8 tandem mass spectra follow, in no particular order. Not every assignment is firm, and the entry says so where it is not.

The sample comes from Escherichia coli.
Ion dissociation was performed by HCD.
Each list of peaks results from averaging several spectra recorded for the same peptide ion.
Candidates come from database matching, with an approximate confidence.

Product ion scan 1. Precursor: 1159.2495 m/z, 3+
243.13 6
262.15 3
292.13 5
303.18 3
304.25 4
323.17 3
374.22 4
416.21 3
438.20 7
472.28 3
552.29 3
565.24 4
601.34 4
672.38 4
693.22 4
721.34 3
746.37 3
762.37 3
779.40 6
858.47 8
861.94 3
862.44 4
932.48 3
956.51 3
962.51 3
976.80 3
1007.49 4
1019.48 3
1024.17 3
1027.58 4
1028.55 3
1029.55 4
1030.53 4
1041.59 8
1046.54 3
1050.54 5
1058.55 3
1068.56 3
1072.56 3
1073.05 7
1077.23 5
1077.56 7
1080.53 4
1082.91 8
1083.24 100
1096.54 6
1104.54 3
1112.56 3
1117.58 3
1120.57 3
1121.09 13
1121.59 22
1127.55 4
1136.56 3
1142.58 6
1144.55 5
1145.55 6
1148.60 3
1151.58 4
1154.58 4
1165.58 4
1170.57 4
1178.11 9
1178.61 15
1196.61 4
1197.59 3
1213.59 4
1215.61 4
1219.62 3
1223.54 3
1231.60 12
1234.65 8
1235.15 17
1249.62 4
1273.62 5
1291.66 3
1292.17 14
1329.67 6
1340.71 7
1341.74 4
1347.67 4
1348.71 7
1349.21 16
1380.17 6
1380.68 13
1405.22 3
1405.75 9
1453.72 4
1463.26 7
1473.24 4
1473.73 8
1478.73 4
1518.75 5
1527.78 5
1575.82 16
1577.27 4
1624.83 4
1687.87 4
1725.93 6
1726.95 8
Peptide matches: {"DNPPQDLIDLNPN[+0.9840]QSVPTLVDRELTLWESR": "good, 90%"}
Explained intensity: 27% | Source protein: Stringent starvation protein A (sspA, P0ACA3) | Organism: Escherichia coli | Order taken from the database: D1-N2, P4-D6, N13-E28, S29-R30
Explained peaks: 262.15 [y2], 1050.54 [y27^3+], 1072.56 [y18^2+], 1073.05 [y18^2+ 13C], 1082.91 [y28^3+], 1104.54 [b10-17], 1112.56 [y19-17^2+], 1121.09 [y19^2+], 1121.59 [y19^2+ 13C], 1178.11 [y20^2+], 1178.61 [y20^2+ 13C], 1213.59 [b22-17^2+], 1234.65 [y21^2+], 1235.15 [y21^2+ 13C], 1292.17 [y22^2+], 1348.71 [y23^2+], 1349.21 [y23^2+ 13C], 1405.22 [y24^2+], 1405.75 [y24^2+ 13C]

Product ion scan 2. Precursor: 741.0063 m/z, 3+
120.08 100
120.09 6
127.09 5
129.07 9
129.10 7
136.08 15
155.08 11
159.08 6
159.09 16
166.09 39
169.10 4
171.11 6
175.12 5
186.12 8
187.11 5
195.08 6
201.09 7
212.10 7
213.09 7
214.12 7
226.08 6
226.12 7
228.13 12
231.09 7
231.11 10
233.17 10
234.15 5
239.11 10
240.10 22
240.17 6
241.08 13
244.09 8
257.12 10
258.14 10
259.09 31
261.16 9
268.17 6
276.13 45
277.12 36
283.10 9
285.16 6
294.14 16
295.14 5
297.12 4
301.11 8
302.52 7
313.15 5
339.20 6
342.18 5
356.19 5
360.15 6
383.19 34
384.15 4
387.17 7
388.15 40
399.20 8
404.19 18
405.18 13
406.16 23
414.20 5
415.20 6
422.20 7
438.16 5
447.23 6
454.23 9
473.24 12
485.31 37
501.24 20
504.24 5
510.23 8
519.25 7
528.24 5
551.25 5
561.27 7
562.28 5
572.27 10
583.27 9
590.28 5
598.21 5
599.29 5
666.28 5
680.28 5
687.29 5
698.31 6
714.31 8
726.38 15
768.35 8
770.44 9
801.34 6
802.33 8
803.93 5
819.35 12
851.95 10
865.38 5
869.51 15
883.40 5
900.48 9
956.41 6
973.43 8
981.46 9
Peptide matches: {"EEFLADNPGIDAENANVQQF": "good, 90%"}
Explained intensity: 53% | Order taken from the database: D6-N7, P8-G9, I10-V17
Explained peaks: 120.08 [imm. F], 166.09 [y1], 231.09 [a2], 241.08 [b2-18], 259.09 [b2], 268.17 [internal PGI], 276.13 [y2-18], 277.12 [y2-17], 285.16 [internal ANV], 294.14 [y2], 295.14 [y2 13C], 301.11 [internal ADN], 342.18 [internal NVQ], 356.19 [internal VQQ], 383.19 [internal PGID], 384.15 [internal DNPG], 388.15 [b3-18], 399.20 [internal NANV], 404.19 [y3-18], 405.18 [y3-17], 406.16 [b3], 414.20 [internal LADN], 422.20 [y3], 447.23 [internal FLAD], 454.23 [internal PGIDA], 501.24 [b4-18], 504.24 [y4-17], 519.25 [b4], 562.28 [a5], 572.27 [b5-18], 583.27 [internal PGIDAE], 590.28 [b5], 687.29 [b6-18], 801.34 [b7-18], 819.35 [b7], 956.41 [b9-17], 973.43 [b9]

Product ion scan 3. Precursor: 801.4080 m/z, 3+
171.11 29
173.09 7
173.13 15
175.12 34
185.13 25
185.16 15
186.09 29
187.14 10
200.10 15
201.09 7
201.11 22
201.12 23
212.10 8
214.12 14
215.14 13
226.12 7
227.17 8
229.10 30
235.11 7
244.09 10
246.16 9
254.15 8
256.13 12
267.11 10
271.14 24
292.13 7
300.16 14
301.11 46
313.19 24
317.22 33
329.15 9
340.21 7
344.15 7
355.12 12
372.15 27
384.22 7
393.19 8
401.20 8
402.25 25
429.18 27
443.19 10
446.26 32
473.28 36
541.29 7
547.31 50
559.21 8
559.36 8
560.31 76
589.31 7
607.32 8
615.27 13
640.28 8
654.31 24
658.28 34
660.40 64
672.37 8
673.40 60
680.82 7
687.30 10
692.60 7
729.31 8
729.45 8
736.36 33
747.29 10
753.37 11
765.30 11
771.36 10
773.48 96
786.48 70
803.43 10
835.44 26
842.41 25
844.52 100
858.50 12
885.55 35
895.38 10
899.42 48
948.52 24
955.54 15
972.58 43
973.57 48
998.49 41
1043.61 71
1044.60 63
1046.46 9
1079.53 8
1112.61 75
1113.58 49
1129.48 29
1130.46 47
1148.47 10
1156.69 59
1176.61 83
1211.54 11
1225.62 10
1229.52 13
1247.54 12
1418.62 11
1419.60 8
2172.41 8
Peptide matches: {"EHYEVIAGVN[+0.9840]IPMLVETLM[+15.9949]AR": "firm, 99%"}
Explained intensity: 21% | Source protein: PTS system mannose-specific EIIAB component (manX, P69797) | Organism: Escherichia coli | Order taken from the database: E1-H2, Y3-E4, N10-I11, P12-M13, T17-L18
Explained peaks: 175.12 [y1], 246.16 [y2], 267.11 [b2], 393.19 [y3], 559.21 [b4], 589.31 [y5-18], 607.32 [y5], 658.28 [b5], 672.37 [y6-64], 736.36 [y6], 753.37 [b6-18], 771.36 [b6], 835.44 [y7], 842.41 [b7], 899.42 [b8], 948.52 [y8], 998.49 [b9], 1112.61 [y10-64], 1176.61 [y10]

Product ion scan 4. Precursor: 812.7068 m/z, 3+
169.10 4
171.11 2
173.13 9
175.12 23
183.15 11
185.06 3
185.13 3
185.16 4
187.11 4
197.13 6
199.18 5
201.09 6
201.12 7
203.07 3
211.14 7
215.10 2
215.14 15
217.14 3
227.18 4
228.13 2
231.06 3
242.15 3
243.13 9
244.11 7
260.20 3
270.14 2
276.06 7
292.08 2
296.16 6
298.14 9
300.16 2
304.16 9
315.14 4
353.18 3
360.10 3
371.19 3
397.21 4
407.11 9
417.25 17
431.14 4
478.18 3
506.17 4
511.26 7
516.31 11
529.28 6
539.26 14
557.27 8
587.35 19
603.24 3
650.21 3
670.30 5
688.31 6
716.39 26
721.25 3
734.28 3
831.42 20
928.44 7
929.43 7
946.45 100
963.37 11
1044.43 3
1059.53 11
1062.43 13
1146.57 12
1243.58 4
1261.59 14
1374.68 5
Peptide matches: {"ELAGWMC[+57.0215]DVLDSIN[+0.9840]DEAVIER": "firm, 99%"}
Explained intensity: 85% | Source protein: Serine hydroxymethyltransferase (glyA, P0A825) | Organism: Escherichia coli | Order taken from the database: E1-L2, A3-G4, C7-D8
Explained peaks: 171.11 [internal AV], 173.13 [internal SI-28], 175.12 [y1], 185.06 [internal DS-18], 185.13 [internal LA], 187.11 [internal DV-28], 201.09 [internal EA], 201.12 [internal SI], 203.07 [internal DS], 215.10 [internal DV], 215.14 [a2], 231.06 [internal N[+0.9840]D], 242.15 [internal LAG], 243.13 [b2], 244.11 [internal GW], 276.06 [internal C[+57.0215]D], 292.08 [internal MC[+57.0215]], 296.16 [b3-18], 300.16 [internal EAV], 304.16 [y2], 315.14 [internal AGW], 353.18 [b4-18], 360.10 [internal N[+0.9840]DE], 371.19 [b4], 407.11 [internal MC[+57.0215]D], 417.25 [y3], 431.14 [internal N[+0.9840]DEA], 506.17 [internal MC[+57.0215]DV], 516.31 [y4], 529.28 [a5], 539.26 [b5-18], 557.27 [b5], 587.35 [y5], 670.30 [b6-18], 688.31 [b6], 716.39 [y6], 831.42 [y7], 928.44 [y8-18], 929.43 [y8-17], 946.45 [y8], 963.37 [b8], 1044.43 [b9-18], 1059.53 [y9], 1062.43 [b9], 1146.57 [y10], 1243.58 [y11-18], 1261.59 [y11], 1374.68 [y12]

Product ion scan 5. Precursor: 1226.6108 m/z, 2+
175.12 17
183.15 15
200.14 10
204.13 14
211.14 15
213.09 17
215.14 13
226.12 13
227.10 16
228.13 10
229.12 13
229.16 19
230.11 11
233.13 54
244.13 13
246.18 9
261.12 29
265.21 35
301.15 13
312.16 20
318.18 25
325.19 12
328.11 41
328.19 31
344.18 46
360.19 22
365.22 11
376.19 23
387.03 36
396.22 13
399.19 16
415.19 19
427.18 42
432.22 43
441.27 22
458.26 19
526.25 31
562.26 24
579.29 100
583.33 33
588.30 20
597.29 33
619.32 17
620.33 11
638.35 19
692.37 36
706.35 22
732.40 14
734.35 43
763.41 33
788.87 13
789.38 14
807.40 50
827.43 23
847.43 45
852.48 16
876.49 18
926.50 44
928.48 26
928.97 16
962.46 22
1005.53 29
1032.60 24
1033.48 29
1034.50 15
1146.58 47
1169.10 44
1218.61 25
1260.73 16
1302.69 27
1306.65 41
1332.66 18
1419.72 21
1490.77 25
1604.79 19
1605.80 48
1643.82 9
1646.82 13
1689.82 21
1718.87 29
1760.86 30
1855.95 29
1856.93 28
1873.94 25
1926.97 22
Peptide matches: {"DPDVVAHIDAIWDELAIFNNGK": "firm, 99%"}
Explained intensity: 59% | Source protein: 3-octaprenyl-4-hydroxybenzoate carboxy-lyase (ubiD, P0AAB4) | Organism: Escherichia coli | Order taken from the database: G21-K22
Explained peaks: 204.13 [y2], 213.09 [b2], 229.12 [internal ID], 301.15 [y3-17], 312.16 [internal PDV], 318.18 [y3], 328.11 [b3], 399.19 [a4], 415.19 [y4-17], 427.18 [b4], 432.22 [y4], 526.25 [b5], 562.26 [y5-17], 579.29 [y5], 597.29 [b6], 619.32 [internal PDVVAH], 620.33 [internal PDVVAH 13C], 692.37 [y6], 706.35 [a7], 734.35 [b7], 763.41 [y7], 788.87 [b14^2+], 789.38 [b14^2+ 13C], 847.43 [b8], 876.49 [y8], 928.48 [y16^2+], 928.97 [y16^2+ 13C], 962.46 [b9], 1005.53 [y9], 1033.48 [b10], 1146.58 [b11], 1169.10 [y21^2+], 1306.65 [y11], 1332.66 [b12], 1419.72 [y12], 1490.77 [y13], 1605.80 [y14], 1689.82 [b15], 1718.87 [y15], 1760.86 [b16], 1855.95 [y16], 1856.93 [y16 13C], 1873.94 [b17], 1926.97 [y17]

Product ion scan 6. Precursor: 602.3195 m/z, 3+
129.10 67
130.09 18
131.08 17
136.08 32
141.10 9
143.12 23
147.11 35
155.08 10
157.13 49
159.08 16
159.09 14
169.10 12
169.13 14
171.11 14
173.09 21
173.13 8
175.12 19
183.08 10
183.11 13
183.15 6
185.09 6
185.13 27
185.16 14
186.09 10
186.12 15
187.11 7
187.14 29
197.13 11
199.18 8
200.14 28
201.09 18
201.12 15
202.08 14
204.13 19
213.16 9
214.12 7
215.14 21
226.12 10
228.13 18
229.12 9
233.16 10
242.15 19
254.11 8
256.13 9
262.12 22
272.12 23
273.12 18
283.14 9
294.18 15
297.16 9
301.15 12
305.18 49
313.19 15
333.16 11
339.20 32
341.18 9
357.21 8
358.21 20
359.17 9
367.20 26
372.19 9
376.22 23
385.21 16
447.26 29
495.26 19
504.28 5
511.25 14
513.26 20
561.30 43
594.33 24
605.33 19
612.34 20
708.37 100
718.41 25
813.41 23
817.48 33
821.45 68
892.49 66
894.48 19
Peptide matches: {"EAAIQVSN[+0.9840]VAIFNAATGK": "firm, 99%"}
Explained intensity: 65% | Source protein: Large ribosomal subunit protein uL24 (rplX, P60624) | Organism: Escherichia coli | Order taken from the database: E1-A2, S7-V9
Explained peaks: 129.10 [y1-18], 130.09 [y1-17], 131.08 [internal TG-28], 143.12 [internal VA-28], 147.11 [y1], 157.13 [internal AI-28], 159.08 [internal TG], 171.11 [internal VA], 173.09 [a2], 183.08 [b2-18], 185.13 [internal AI], 186.09 [internal NA], 186.12 [y2-18], 187.11 [y2-17], 200.14 [internal QV-28], 201.09 [b2], 204.13 [y2], 228.13 [internal QV], 242.15 [internal IQ], 254.11 [b3-18], 262.12 [internal FN], 272.12 [b3], 301.15 [internal AATG], 305.18 [y3], 313.19 [internal AIQ], 333.16 [internal FNA], 357.21 [a4], 358.21 [y4-18], 367.20 [b4-18], 376.22 [y4], 385.21 [b4], 447.26 [y5], 495.26 [b5-18], 513.26 [b5], 561.30 [y6], 594.33 [b6-18], 612.34 [b6], 708.37 [y7], 821.45 [y8], 892.49 [y9]

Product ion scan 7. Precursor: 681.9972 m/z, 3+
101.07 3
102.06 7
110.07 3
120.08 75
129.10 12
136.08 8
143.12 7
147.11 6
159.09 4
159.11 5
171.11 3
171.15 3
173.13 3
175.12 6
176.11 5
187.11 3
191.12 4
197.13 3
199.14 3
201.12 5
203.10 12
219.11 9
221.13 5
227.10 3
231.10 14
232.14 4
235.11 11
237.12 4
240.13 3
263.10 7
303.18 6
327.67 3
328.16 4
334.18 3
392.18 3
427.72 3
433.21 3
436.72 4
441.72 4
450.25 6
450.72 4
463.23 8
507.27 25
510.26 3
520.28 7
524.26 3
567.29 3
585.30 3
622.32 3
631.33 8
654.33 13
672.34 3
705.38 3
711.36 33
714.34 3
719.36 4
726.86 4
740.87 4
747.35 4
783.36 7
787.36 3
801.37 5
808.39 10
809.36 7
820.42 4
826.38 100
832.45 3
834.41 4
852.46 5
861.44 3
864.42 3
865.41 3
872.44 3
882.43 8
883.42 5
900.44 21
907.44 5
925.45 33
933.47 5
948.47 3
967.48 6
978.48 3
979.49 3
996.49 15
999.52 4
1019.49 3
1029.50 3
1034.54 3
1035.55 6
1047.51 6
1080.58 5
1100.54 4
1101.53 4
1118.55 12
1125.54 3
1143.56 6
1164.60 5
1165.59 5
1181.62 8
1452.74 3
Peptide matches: {"EKNN[+0.9840]VESVFAVN[+0.9840]GFGFAGR": "tentative, 50%", "EKN[+0.9840]NVESVFAVN[+0.9840]GFGFAGR": "tentative, 45%"}
Source protein: Multidrug efflux pump subunit AcrB (acrB, P31224) | Organism: Escherichia coli
Explained peaks, taking the likeliest candidate: 102.06 [a1], 120.08 [imm. F], 143.12 [internal AV-28], 159.11 [internal SV-28], 171.11 [internal AV], 175.12 [y1], 187.11 [internal SV], 191.12 [internal FA-28], 219.11 [internal FA], 232.14 [y2], 235.11 [b4-18^2+], 240.13 [b2-18], 303.18 [y3], 327.67 [y6^2+], 334.18 [internal SVF], 433.21 [internal FAVN[+0.9840]], 450.25 [y4], 463.23 [y9^2+], 507.27 [y5], 654.33 [y6], 711.36 [y7], 809.36 [y8-17], 826.38 [y8], 883.42 [b8-18], 925.45 [y9], 996.49 [y10], 1101.53 [b10-18], 1143.56 [y11]

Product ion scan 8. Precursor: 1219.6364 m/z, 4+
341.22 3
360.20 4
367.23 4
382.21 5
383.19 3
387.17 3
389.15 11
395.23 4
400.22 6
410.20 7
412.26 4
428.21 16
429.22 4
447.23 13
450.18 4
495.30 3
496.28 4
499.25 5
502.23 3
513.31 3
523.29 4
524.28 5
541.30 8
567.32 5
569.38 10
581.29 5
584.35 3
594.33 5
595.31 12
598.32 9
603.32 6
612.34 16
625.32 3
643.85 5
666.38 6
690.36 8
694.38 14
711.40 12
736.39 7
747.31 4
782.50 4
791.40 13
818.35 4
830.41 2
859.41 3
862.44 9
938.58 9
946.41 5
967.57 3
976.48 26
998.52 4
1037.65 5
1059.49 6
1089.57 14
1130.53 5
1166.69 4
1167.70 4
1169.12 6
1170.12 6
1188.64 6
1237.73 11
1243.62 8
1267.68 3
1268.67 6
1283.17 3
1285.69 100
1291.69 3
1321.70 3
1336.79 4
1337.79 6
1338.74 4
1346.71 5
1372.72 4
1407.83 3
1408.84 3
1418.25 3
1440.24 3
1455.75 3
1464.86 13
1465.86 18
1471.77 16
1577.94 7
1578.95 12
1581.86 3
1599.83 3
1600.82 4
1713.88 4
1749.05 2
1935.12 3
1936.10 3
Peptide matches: {"EANLIAVPGC[+57.0215]YPTAAQ[+0.9840]LALKPLIDADLLDLN[+0.9840]QWPVINATSGVSGAGR": "tentative, 55%", "EANLIAVPGC[+57.0215]YPTAAQLALKPLIDADLLDLN[+0.9840]Q[+0.9840]WPVINATSGVSGAGR": "speculative, 30%"}
Source protein: N-acetyl-gamma-glutamyl-phosphate reductase (argC, P11446) | Organism: Escherichia coli
Explained peaks, taking the likeliest candidate: 341.22 [internal NLI], 360.20 [y4], 400.22 [a4], 410.20 [b4-18], 412.26 [internal ANLI], 428.21 [b4], 429.22 [y5-18], 447.23 [y5], 495.30 [internal PVINA], 513.31 [a5], 523.29 [b5-18], 524.28 [b5-17], 541.30 [b5], 584.35 [a6], 594.33 [b6-18], 595.31 [b6-17], 603.32 [y7], 612.34 [b6], 625.32 [internal PLIDAD], 690.36 [y8], 694.38 [b7-17], 711.40 [b7], 736.39 [y15^2+], 791.40 [y9], 862.44 [y10], 976.48 [y11], 1089.57 [y12], 1188.64 [y13], 1267.68 [y14-18], 1268.67 [y14-17], 1285.69 [y14], 1471.77 [y15], 1599.83 [y16], 1600.82 [y16 13C]